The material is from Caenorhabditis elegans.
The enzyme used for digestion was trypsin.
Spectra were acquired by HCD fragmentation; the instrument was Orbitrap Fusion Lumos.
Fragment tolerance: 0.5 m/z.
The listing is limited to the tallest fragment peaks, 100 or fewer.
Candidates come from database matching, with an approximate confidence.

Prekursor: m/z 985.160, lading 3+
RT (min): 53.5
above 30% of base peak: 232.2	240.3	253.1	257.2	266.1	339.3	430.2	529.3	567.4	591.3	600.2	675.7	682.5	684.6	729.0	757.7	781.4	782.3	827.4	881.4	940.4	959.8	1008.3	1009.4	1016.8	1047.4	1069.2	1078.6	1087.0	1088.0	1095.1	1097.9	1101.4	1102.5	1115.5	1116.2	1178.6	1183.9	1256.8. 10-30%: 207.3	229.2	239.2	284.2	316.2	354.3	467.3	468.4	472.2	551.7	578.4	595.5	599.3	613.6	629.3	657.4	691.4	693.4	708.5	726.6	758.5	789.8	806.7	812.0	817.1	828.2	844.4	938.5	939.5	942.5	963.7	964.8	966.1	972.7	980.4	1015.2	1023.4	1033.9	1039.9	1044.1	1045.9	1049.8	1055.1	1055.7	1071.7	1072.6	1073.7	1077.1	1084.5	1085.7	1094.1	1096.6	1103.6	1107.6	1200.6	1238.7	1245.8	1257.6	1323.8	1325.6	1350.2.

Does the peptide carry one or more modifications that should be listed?
Yes, the peptide has carbamidomethylation on C23.

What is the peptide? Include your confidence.
QQPLQLDDYPVSFVESVKVPTAC[Carbamidomethyl]VAY (99%)

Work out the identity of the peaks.
a2 at 229.2 | b2-H2O at 239.2 | y2 at 253.1 | b2 at 257.2 | b3 at 354.3 | b4 at 467.3 | b5-NH3 at 578.4 | b5 at 595.5 | b6-NH3 at 691.4 | b6 at 708.5 | y7 at 781.4 | y7 13C at 782.3 | b8 at 938.5 | y9 or y18²⁺ at 1008.3 | b9-NH3 at 1084.5 | b19²⁺ at 1087.0 | b9 at 1101.4 | y10 at 1107.6 | y12 at 1323.8

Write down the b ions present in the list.
b2, b3, b4, b5, b6, b8, b9 and b19.

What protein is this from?
Vitellogenin-2 (vit-2, P05690), residues 1588 to 1613.

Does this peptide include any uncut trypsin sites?
Yes, 1: after K18.

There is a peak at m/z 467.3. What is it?
At m/z 467.3: b4, corresponding to the first 4 residues (QQPL), charge 1+.